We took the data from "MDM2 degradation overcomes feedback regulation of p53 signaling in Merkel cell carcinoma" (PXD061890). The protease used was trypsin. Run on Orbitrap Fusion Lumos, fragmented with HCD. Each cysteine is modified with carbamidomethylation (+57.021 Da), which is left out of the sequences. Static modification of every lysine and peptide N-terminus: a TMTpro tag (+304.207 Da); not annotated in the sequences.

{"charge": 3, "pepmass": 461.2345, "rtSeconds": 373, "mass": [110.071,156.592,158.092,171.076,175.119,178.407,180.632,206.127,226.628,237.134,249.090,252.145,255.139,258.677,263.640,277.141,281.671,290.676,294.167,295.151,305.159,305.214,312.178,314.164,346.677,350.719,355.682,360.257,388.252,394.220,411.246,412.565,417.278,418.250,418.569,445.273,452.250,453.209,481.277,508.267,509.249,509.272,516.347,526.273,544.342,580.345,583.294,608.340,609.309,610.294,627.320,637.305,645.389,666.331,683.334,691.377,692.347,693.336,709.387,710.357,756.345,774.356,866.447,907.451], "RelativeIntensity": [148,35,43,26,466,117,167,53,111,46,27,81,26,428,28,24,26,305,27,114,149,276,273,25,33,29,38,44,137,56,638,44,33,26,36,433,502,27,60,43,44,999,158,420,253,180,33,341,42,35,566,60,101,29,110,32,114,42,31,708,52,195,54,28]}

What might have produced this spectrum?
1. M[Oxidation]GVM[Oxidation]TDVHR, probability 0.99

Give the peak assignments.
175.119 y1
312.178 y2
156.592 y2++
411.246 y3
206.127 y3++
526.273 y4
263.640 y4++
627.320 y5
314.164 y5++
774.356 y6
452.250 b1
509.272 b2
608.340 b3
158.092 y1-NH3
294.167 y2-H2O
295.151 y2-NH3
394.220 y3-NH3
508.267 y4-H2O
509.249 y4-NH3
609.309 y5-H2O
610.294 y5-NH3
305.159 y5-H2O++
710.357 y6-CH4SO
756.345 y6-H2O
866.447 y8-CH4SO
445.273 b2-CH4SO
544.342 b3-CH4SO
691.377 b4-CH4SO
907.451 b6-CH4SO
481.277 a2
580.345 a3
237.134 int VH
249.090 int M[Oxidation]T
453.209 int TDVH
110.071 Imm-H
305.214 intact tag

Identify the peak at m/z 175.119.
What appears at m/z 175.119 is y1, namely the last residue (R), charge 1+.

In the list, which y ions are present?
y1, y2, y3, y4, y5 and y6.

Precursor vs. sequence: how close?
The error is +0.2 ppm, given a calculated m/z of 461.2344.

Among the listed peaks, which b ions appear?
b1, b2 and b3.